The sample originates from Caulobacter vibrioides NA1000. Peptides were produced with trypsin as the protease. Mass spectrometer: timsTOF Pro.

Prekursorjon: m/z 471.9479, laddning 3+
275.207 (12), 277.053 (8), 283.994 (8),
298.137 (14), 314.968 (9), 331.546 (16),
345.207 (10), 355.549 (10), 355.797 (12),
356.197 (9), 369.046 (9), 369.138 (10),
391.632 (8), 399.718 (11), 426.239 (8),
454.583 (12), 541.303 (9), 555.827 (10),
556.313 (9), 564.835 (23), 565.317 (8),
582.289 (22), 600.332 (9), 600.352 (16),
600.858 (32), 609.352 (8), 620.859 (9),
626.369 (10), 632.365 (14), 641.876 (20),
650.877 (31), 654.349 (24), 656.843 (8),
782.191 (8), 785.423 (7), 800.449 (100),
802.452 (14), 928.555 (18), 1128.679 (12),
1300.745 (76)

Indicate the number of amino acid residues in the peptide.
13 residues long.

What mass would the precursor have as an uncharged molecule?
1412.822 Da, found by subtracting 1.00728 from the m/z and multiplying the difference by 3.

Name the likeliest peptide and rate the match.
{"ITASLKPAEVEKK": 0.99}

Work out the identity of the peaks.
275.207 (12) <y2>, 277.053 (8) <?>, 283.994 (8) <?>,
298.137 (14) <?>, 314.968 (9) <?>, 331.546 (16) <?>,
345.207 (10) <?>, 355.549 (10) <?>, 355.797 (12) <?>,
356.197 (9) <?>, 369.046 (9) <?>, 369.138 (10) <?>,
391.632 (8) <?>, 399.718 (11) <?>, 426.239 (8) <?>,
454.583 (12) <?>, 541.303 (9) <?>, 555.827 (10) <y10-H2O^2>,
556.313 (9) <y10-NH3^2>, 564.835 (23) <y10^2>, 565.317 (8) <?>,
582.289 (22) <?>, 600.332 (9) <?>, 600.352 (16) <y11^2>,
600.858 (32) <?>, 609.352 (8) <?>, 620.859 (9) <?>,
626.369 (10) <?>, 632.365 (14) <y5>, 641.876 (20) <y12-H2O^2>,
650.877 (31) <y12^2>, 654.349 (24) <internal PAEVEK>, 656.843 (8) <?>,
782.191 (8) <?>, 785.423 (7) <?>, 800.449 (100) <y7>,
802.452 (14) <?>, 928.555 (18) <y8>, 1128.679 (12) <y10>,
1300.745 (76) <y12>